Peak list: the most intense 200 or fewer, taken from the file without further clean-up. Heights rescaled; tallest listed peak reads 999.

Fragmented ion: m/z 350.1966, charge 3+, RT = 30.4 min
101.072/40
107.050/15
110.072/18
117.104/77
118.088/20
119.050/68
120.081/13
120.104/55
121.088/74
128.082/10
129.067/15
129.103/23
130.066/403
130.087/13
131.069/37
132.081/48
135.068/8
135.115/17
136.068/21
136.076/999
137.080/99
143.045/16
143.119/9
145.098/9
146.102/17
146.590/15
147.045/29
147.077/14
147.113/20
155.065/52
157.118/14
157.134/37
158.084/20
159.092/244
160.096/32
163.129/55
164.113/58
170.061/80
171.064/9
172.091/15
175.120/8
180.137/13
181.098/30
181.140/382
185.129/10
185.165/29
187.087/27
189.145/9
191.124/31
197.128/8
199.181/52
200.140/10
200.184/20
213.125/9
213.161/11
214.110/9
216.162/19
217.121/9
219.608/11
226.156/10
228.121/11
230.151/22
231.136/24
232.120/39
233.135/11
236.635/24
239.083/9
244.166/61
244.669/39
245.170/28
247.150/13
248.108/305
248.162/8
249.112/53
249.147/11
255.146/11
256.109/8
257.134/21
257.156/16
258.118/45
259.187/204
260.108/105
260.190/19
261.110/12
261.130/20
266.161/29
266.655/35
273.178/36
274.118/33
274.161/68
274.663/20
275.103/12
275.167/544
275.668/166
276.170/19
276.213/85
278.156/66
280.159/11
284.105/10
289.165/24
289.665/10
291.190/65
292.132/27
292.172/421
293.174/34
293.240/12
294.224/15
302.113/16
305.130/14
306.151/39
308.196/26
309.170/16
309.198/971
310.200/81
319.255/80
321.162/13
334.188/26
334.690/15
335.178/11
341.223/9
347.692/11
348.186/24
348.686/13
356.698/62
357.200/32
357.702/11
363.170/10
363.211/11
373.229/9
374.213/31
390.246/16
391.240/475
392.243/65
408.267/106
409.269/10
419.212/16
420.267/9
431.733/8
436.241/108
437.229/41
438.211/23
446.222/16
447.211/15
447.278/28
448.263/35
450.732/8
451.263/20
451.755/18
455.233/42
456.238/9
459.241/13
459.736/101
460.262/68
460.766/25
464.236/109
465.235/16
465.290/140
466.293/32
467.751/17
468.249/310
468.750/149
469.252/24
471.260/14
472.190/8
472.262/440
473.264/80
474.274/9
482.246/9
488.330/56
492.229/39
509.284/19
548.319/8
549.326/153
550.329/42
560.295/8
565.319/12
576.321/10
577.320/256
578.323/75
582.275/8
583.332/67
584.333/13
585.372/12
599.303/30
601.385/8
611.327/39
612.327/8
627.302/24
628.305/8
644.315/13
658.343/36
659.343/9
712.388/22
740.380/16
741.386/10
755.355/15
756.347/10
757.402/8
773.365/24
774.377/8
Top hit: IR(+6.02)DWYQR(+6.02), probability 99%
Modified residues: a heavy SILAC label on R2 and a heavy SILAC label on R7
Intensity explained: 57%
Backbone bonds with an ion: 6 of 6
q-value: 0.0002
Neutral mass: 1047.568 Da
Order taken from the database: none
Annotation: 181.140: y1, 309.198: y2, 472.262: y3, 236.635: y3++, 658.343: y4, 773.365: y5, 468.249: y6++, 276.213: b2, 391.240: b3, 577.320: b4, 289.165: b4++, 740.380: b5, 163.129: y1-H2O, 164.113: y1-NH3, 291.190: y2-H2O, 292.172: y2-NH3, 146.590: y2-NH3++, 455.233: y3-NH3, 228.121: y3-NH3++, 321.162: y4-NH3++, 755.355: y5-H2O, 756.347: y5-NH3, 459.241: y6-H2O++, 459.736: y6-NH3++, 259.187: b2-NH3, 373.229: b3-H2O, 374.213: b3-NH3, 560.295: b4-NH3, 280.159: b4-H2O++, 549.326: a4, 712.388: a5, 274.118: int(DW-CO), 278.156: int(R(+6.02)D), 292.132: int(YQ), 302.113: int(DW), 464.236: int(R(+6.02)DW), 627.302: int(R(+6.02)DWY), 101.072: imm(Q), 136.076: imm(Y), 159.092: imm(W), 137.080: imm(Y) isotope, 160.096: imm(W) isotope, 260.190: b2-NH3 isotope, 289.665: b4++ isotope, 293.174: y2-NH3 isotope, 310.200: y2 isotope, 392.243: b3 isotope, 456.238: y3-NH3 isotope, 465.235: int(R(+6.02)DW) isotope, 468.750: y6++ isotope, 469.252: y6++ 2nd isotope, 473.264: y3 isotope, 550.329: a4 isotope, 578.323: b4 isotope, 628.305: int(R(+6.02)DWY) isotope, 659.343: y4 isotope, 741.386: b5 isotope

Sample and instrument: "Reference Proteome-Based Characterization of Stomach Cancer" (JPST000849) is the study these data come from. Species: Homo sapiens. Quantitative proteomic characterization of stomach (gastric) cancer cell lines using a SILAC-labelled reference proteome as an internal standard. Several gastric cancer cell lines (SNU-1, SNU-5, SNU-16, MKN-45, MKN-74) were analysed with replicates and peptide fractionation. Conditions of this sample: strain: SNU-16; material: cells; health: stomach cancer; fraction: fraction 6. Peptides were produced with trypsin as the protease. Tandem mass spectra were obtained on Q Exactive by means of HCD fragmentation.